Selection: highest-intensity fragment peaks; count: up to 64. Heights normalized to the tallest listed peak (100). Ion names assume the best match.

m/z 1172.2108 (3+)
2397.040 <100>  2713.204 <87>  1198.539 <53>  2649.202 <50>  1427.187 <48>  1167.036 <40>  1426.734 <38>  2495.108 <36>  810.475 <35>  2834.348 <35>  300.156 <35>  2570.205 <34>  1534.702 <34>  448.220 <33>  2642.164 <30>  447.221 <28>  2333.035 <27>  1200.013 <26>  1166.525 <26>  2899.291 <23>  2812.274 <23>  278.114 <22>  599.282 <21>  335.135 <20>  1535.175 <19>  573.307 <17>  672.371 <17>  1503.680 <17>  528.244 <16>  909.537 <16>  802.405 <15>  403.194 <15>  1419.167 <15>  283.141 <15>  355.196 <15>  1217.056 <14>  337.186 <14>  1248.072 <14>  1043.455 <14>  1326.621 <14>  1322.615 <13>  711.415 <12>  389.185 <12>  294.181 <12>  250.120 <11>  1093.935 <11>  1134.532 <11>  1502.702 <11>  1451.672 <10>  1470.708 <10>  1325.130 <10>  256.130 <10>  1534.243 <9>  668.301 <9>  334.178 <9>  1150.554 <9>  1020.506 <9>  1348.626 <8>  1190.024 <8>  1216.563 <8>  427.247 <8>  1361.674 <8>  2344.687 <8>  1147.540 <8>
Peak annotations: {"2713.20": "y24", "1198.54": "y21²⁺", "2649.20": "y24-CH4SO", "2495.11": "y22", "448.22": "b4", "2642.16": "y23", "1166.53": "prec-NH3³⁺", "2899.29": "y26", "2812.27": "y25", "599.28": "b6-NH3", "335.14": "int. GYN", "528.24": "b5-NH3", "802.41": "b8", "283.14": "int. NPA", "355.20": "int. PASV", "1248.07": "y22²⁺", "1043.46": "y9", "294.18": "y2", "256.13": "int. PAS", "334.18": "b3", "1020.51": "b10", "1190.02": "y21-NH3²⁺"}
Ranked matches:
1. IGYNPASVAFVPISGWHGDNM[Oxidation]LEASSNM[Oxidation]GWFK | fairly high, 85%
Modifications: oxidation on M21 and oxidation on M28; Explained intensity: 39%; Bonds covered: 10 of 31; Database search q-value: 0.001; Protein's organism: Danio rerio; Neutral mass: 3513.611 Da; Order not fixed by the main ion series: I1-Y3, P5-A6, P12-E23, A24-W30, F31-K32

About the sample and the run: Sample species: Danio rerio. Experimental condition: material: regenerating mandible tissue. Proteins were digested with trypsin. Instrument of acquisition: Q Exactive HF. Fragment peaks have been charge-reduced to 1+ wherever their charge could be determined.